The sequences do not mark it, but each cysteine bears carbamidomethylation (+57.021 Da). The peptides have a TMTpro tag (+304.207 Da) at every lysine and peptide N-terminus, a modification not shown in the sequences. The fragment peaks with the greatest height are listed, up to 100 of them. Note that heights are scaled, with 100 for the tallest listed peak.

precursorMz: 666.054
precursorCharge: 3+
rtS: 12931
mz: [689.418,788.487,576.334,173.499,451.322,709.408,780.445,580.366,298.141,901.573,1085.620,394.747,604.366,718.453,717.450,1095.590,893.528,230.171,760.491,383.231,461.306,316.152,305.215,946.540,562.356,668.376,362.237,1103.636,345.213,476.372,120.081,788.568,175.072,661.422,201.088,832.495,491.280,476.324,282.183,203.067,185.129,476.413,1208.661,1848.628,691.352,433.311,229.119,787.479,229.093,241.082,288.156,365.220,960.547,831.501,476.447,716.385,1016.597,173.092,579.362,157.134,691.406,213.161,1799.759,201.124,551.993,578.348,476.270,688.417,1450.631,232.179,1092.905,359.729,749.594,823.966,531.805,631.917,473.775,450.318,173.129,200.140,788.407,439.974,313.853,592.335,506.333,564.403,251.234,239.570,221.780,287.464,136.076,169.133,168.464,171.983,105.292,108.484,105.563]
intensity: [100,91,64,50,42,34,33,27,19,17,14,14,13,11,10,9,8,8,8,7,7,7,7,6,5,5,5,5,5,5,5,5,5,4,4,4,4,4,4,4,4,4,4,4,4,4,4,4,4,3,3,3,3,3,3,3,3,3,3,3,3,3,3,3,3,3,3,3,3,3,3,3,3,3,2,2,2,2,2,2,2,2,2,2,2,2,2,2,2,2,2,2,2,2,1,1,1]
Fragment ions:
451.322 y1
580.366 y2
709.408 y3
780.445 y4
893.528 y5
1095.590 y7
362.237 b1
461.306 b2
576.334 b3
689.418 b4
788.487 b5
901.573 b6
1016.597 b7
1103.636 b8
562.356 y2-H2O
1085.620 b8-H2O
433.311 a2
661.422 a4
760.491 a5
157.134 LA-CO internal
173.092 AE-CO internal
173.129 SL-CO internal
175.072 N[Deamidated]S-CO internal
185.129 LA internal
201.088 AE internal
201.124 SL internal
203.067 N[Deamidated]S internal
213.161 LV internal
229.119 DL internal
298.141 LN[Deamidated]S-H2O internal
316.152 LN[Deamidated]S internal
305.215 tag ion
Ranking:
1. GVDLVLN[Deamidated]SLAEEK [99%]
Mods: deamidation on N7
Chemical formula: C76[13C]14H152N16[15N]4O29
Bonds covered: 12 of 12
Source protein: Fatty acid synthase (Fasn, P19096)
Measured neutral mass: 1995.140 Da
Stretches of unproven order: none

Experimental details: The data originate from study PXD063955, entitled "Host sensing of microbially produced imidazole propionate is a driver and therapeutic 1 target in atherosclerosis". The sample derives from Mus musculus. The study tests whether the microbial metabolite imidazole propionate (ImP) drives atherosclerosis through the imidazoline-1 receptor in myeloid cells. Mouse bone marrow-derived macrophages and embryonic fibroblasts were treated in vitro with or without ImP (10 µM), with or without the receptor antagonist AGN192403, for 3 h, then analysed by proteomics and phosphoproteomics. The digestion used trypsin. Mass spectrometer Orbitrap Fusion, fragmentation HCD.